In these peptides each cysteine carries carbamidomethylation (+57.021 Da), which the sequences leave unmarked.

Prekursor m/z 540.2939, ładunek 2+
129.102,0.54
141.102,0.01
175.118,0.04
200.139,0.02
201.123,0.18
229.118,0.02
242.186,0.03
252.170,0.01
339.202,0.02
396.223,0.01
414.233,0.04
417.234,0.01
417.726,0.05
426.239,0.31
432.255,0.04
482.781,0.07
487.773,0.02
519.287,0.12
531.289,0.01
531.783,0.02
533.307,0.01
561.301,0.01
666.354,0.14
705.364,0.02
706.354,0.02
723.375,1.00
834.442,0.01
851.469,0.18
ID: DLKGFSGSLR 99%
Mods: none
Error: -3.6 ppm
Bonds covered: 7 of 9
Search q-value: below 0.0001
Source protein: TonB-dependent receptor (Fjoh_3901, A5FD15)
Location: 638-647
Organism: Flavobacterium johnsoniae
Measured neutral mass: 1078.573 Da
Order taken from the database: G7-L9
Annotated peaks:
129.102,0.54 (none)
141.102,0.01 (none)
175.118,0.04 (y1)
200.139,0.02 (none)
201.123,0.18 (a2)
229.118,0.02 (b2)
242.186,0.03 (internal-LK)
252.170,0.01 (none)
339.202,0.02 (b3-H2O)
396.223,0.01 (b4-H2O)
414.233,0.04 (b4)
417.234,0.01 (y8-H2O++)
417.726,0.05 (y8-NH3++)
426.239,0.31 (y8++)
432.255,0.04 (y4)
482.781,0.07 (y9++)
487.773,0.02 (none)
519.287,0.12 (y5)
531.289,0.01 (precursor-H2O++)
531.783,0.02 (precursor-NH3++)
533.307,0.01 (a5)
561.301,0.01 (b5)
666.354,0.14 (y6)
705.364,0.02 (none)
706.354,0.02 (y7-NH3)
723.375,1.00 (y7)
834.442,0.01 (y8-NH3)
851.469,0.18 (y8)

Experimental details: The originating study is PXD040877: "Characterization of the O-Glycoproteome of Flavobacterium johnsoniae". The analysed material came from Flavobacterium johnsoniae UW101. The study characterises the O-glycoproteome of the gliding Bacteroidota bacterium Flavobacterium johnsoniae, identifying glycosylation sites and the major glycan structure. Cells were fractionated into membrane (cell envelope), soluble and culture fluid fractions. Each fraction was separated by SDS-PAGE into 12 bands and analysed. The sample: strain: UW101; extract: SDS-PAGE gel bands, trypsin digest. The proteins were cleaved with trypsin. Instrument = Orbitrap Fusion Lumos.